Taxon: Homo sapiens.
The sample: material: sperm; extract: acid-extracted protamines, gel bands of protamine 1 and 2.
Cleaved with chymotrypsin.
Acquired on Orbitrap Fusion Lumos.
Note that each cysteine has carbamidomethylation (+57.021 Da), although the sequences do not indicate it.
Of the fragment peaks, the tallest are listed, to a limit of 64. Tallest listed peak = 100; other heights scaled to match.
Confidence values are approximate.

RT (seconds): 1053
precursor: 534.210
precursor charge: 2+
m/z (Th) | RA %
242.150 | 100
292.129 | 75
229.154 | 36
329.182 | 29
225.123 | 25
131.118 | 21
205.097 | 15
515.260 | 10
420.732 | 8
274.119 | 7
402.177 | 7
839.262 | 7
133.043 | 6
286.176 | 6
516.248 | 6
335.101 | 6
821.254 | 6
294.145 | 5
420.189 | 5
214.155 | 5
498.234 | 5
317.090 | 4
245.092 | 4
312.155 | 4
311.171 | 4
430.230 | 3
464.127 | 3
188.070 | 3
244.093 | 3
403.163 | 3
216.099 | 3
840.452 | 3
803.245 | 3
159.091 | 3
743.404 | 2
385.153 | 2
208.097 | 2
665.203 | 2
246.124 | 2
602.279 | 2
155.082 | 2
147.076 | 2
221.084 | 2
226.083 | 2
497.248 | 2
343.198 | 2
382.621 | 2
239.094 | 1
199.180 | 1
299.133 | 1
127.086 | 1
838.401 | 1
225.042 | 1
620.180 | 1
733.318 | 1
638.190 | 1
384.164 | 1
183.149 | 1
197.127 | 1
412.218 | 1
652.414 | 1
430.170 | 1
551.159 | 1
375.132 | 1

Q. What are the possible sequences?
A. SSCMGDSGGPL, 0.99

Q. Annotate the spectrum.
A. [(133.043, "immonium C(cam)"), (147.076, "a2+"), (229.154, "y2+"), (286.176, "y3+"), (317.090, "b3-H2O+"), (335.101, "b3+"), (343.198, "y4+"), (412.218, "y5-H2O+"), (430.230, "y5+"), (602.279, "y7+"), (620.180, "b6-H2O+"), (638.190, "b6+"), (733.318, "y8+"), (821.254, "b9-H2O+"), (839.262, "b9+")]

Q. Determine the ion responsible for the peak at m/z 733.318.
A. m/z 733.318 is assigned as y8+, that is, the last 8 residues (MGDSGGPL), charge 1+.